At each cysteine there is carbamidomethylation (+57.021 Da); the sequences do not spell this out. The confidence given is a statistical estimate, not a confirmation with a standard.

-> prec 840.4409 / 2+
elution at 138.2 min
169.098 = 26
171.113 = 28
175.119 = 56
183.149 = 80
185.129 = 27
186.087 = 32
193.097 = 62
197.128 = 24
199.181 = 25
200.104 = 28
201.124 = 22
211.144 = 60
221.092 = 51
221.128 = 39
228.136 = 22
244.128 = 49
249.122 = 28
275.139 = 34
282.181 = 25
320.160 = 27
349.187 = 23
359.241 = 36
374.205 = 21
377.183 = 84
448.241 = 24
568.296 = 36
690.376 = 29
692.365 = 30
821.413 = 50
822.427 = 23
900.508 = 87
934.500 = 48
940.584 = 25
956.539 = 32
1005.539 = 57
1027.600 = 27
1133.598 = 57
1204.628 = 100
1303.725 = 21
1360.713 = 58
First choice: GYVGVAQAIEAFDLAR
Chance of being right: 99%
Chemical formula: C76H118N20O23
Theoretical neutral mass: 1678.8679 Da
Share of listed intensity explained: 52%
Cleavages seen: 11 of 15
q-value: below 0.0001
Species: Cupriavidus metallidurans
Order not fixed by the main ion series: G1-Y2, A11-D13, L14-A15
Peak labels: 175.119: y1 | 359.241: y3 | 692.365: y6 | 821.413: y7 | 934.500: y8 | 1005.539: y9 | 1133.598: y10 | 1204.628: y11 | 1360.713: y13 | 221.092: b2 | 320.160: b3 | 377.183: b4 | 193.097: a2 | 349.187: a4 | 171.113: int. VA | 185.129: int. AI | 200.104: int. AQ | 228.136: int. GVA

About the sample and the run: Sample origin: Cupriavidus metallidurans CH34. Experimental condition: medium: Tris-buffered mineral salt medium with sodium gluconate. Peptides were produced with trypsin as the protease. Mass spectrometer Orbitrap Exploris 480, fragmentation HCD.